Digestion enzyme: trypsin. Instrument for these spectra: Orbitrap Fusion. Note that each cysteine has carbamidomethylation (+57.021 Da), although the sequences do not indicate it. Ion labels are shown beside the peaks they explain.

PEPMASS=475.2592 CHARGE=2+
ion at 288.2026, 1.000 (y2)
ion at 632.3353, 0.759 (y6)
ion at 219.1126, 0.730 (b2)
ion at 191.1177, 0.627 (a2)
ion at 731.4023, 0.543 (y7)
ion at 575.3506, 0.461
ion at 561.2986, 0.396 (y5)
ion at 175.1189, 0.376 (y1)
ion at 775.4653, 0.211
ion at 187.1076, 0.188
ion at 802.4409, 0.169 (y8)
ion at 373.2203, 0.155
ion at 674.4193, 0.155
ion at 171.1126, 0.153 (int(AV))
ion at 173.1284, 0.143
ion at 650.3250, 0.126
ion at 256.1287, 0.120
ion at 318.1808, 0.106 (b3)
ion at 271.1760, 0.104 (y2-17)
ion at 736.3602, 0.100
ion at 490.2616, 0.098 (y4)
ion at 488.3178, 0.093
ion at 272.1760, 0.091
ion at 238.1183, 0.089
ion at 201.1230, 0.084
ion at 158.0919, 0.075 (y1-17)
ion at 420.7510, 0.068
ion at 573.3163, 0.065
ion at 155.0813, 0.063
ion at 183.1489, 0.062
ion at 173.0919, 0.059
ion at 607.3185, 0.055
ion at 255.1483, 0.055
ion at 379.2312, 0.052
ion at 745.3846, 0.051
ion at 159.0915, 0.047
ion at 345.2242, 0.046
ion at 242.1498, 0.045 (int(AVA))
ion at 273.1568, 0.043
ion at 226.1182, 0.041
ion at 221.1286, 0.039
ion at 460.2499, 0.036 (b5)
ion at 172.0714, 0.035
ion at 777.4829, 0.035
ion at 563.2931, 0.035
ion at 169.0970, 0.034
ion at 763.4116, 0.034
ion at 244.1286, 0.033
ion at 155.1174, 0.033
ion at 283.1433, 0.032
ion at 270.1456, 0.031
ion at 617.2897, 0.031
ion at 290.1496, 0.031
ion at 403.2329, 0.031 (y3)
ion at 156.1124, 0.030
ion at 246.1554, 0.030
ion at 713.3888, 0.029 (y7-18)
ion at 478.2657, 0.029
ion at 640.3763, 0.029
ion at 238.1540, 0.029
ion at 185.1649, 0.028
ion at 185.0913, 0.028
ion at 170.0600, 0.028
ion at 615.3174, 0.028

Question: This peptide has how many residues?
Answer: A total of 9 residues.

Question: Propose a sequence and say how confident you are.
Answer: FAVAASDLR
Reliability: 0.99
Alternatives: nothing close
Probably co-isolated: ATTVSSILR [z=2] - 173.0919 = b2; 488.3178 = y4; 575.3506 = y5; 674.4193 = y6; 775.4653 = y7